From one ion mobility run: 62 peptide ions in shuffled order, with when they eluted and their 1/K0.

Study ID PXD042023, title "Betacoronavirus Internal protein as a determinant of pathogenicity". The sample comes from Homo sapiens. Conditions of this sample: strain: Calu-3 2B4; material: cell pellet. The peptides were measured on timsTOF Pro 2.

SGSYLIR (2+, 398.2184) RT 18.8 min; 1/K0 = 0.738
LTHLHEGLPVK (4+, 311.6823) RT 17.5 min; 1/K0 = 0.701
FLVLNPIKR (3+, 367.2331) RT 32.6 min; 1/K0 = 0.727
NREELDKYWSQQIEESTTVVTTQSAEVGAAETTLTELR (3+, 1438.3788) RT 50.2 min; 1/K0 = 1.256
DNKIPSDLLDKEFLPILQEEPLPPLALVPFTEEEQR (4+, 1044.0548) RT 57.7 min; 1/K0 = 0.973
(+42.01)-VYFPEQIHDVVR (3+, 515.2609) RT 35.6 min; 1/K0 = 0.814
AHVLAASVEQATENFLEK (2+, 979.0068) RT 41.6 min; 1/K0 = 1.199
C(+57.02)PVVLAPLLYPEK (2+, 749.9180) RT 45.8 min; 1/K0 = 1.062
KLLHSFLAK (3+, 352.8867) RT 17.9 min; 1/K0 = 0.748
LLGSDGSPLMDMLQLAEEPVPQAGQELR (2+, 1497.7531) RT 56.5 min; 1/K0 = 1.447
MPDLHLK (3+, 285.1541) RT 23.0 min; 1/K0 = 0.675
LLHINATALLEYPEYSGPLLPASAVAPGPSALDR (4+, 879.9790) RT 52.1 min; 1/K0 = 1.126
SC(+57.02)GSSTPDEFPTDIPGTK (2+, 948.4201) RT 35.0 min; 1/K0 = 1.113
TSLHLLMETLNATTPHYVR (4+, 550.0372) RT 42.2 min; 1/K0 = 0.869
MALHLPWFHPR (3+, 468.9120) RT 39.0 min; 1/K0 = 0.782
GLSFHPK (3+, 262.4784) RT 12.7 min; 1/K0 = 0.663
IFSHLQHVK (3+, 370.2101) RT 12.5 min; 1/K0 = 0.710
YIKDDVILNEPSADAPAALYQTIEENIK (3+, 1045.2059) RT 50.8 min; 1/K0 = 1.110
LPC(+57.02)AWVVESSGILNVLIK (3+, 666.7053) RT 55.7 min; 1/K0 = 0.944
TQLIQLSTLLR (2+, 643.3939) RT 46.5 min; 1/K0 = 0.971
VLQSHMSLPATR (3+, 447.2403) RT 22.5 min; 1/K0 = 0.773
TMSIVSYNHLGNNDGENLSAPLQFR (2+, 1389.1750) RT 42.4 min; 1/K0 = 1.359
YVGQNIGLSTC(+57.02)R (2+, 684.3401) RT 26.5 min; 1/K0 = 0.980
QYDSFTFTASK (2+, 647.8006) RT 31.1 min; 1/K0 = 0.953
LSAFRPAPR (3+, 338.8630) RT 15.7 min; 1/K0 = 0.714
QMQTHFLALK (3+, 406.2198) RT 27.3 min; 1/K0 = 0.762
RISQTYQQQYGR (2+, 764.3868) RT 12.8 min; 1/K0 = 0.998
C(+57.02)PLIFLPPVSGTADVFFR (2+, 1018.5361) RT 55.1 min; 1/K0 = 1.193
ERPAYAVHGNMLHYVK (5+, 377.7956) RT 21.9 min; 1/K0 = 0.755
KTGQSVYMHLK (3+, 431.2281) RT 12.7 min; 1/K0 = 0.745
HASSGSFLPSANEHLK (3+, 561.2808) RT 20.7 min; 1/K0 = 0.891
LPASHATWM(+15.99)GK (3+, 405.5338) RT 15.0 min; 1/K0 = 0.755
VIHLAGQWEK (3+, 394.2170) RT 23.7 min; 1/K0 = 0.722
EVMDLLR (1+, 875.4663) RT 39.2 min; 1/K0 = 1.201
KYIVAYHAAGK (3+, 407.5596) RT 12.0 min; 1/K0 = 0.741
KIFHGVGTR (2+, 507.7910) RT 8.8 min; 1/K0 = 0.848
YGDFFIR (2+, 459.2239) RT 36.2 min; 1/K0 = 0.797
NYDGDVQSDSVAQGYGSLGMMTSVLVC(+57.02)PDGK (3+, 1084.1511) RT 50.3 min; 1/K0 = 1.264
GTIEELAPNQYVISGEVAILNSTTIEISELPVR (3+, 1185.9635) RT 57.9 min; 1/K0 = 1.125
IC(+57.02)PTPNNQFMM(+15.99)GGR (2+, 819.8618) RT 26.9 min; 1/K0 = 1.037
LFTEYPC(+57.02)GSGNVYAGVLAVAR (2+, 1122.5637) RT 46.7 min; 1/K0 = 1.249
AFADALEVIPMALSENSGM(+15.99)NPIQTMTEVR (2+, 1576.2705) RT 55.7 min; 1/K0 = 1.500
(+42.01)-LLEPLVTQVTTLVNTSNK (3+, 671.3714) RT 49.9 min; 1/K0 = 0.957
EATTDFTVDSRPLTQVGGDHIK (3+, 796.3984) RT 33.1 min; 1/K0 = 1.030
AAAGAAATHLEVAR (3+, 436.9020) RT 17.1 min; 1/K0 = 0.815
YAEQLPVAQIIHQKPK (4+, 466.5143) RT 31.2 min; 1/K0 = 0.782
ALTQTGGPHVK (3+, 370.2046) RT 10.7 min; 1/K0 = 0.703
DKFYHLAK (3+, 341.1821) RT 13.4 min; 1/K0 = 0.703
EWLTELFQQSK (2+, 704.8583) RT 47.6 min; 1/K0 = 1.007
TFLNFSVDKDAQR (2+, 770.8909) RT 33.6 min; 1/K0 = 1.076
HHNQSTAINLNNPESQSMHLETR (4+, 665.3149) RT 24.1 min; 1/K0 = 0.918
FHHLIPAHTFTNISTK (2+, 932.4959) RT 24.6 min; 1/K0 = 1.145
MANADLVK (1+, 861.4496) RT 36.8 min; 1/K0 = 1.187
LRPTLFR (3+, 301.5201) RT 21.5 min; 1/K0 = 0.701
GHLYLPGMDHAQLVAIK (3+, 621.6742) RT 38.1 min; 1/K0 = 0.941
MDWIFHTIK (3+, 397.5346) RT 39.4 min; 1/K0 = 0.734
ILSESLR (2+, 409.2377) RT 18.9 min; 1/K0 = 0.786
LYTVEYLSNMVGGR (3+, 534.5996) RT 44.8 min; 1/K0 = 0.831
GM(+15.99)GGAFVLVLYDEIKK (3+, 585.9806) RT 46.2 min; 1/K0 = 0.922
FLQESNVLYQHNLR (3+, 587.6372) RT 31.9 min; 1/K0 = 0.888
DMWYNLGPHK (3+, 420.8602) RT 33.0 min; 1/K0 = 0.733
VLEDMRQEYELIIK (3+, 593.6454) RT 41.6 min; 1/K0 = 0.832